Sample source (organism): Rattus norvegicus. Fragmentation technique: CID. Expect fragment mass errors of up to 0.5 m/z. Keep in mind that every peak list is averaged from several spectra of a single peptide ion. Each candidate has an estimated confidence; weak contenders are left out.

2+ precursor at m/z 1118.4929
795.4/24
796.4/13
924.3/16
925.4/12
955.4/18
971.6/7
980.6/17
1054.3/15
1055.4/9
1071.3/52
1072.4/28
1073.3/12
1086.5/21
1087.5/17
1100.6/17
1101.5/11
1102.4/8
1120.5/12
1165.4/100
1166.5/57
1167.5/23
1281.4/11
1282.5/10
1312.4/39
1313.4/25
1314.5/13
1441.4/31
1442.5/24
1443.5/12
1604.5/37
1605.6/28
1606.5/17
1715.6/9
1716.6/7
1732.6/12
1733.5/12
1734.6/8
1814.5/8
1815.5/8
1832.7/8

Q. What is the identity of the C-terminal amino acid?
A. Lysine [K].

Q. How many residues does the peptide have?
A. Its length is 18 residues.

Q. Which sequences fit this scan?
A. {"LYQVQYEM[+15.9949]PLC[+57.0215]DEESTSK": "99%"}

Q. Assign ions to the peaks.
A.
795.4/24 b_6 or y_7
796.4/13 none
924.3/16 b_7
925.4/12 b_7 iso1
955.4/18 y_8
971.6/7 none
980.6/17 y_16++
1054.3/15 b_8-NH3
1055.4/9 b_8-NH3 iso1
1071.3/52 b_8
1072.4/28 b_8 iso1
1073.3/12 none
1086.5/21 none
1087.5/17 none
1100.6/17 none
1101.5/11 none
1102.4/8 none
1120.5/12 none
1165.4/100 y_10
1166.5/57 y_10 iso1
1167.5/23 none
1281.4/11 b_10
1282.5/10 b_10 iso1
1312.4/39 y_11
1313.4/25 y_11 iso1
1314.5/13 none
1441.4/31 y_12
1442.5/24 y_12 iso1
1443.5/12 none
1604.5/37 y_13
1605.6/28 y_13 iso1
1606.5/17 none
1715.6/9 y_14-NH3
1716.6/7 y_14-NH3 iso1
1732.6/12 y_14
1733.5/12 y_14 iso1
1734.6/8 none
1814.5/8 none
1815.5/8 none
1832.7/8 none

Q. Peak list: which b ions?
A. b7, b8 and b10.

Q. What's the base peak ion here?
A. Peak at m/z 1165.4, assigned y_10: the last 10 residues (PLCDEESTSK), charge 1+.

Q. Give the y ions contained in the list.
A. y8, y10, y11, y12, y13, y14 and y16.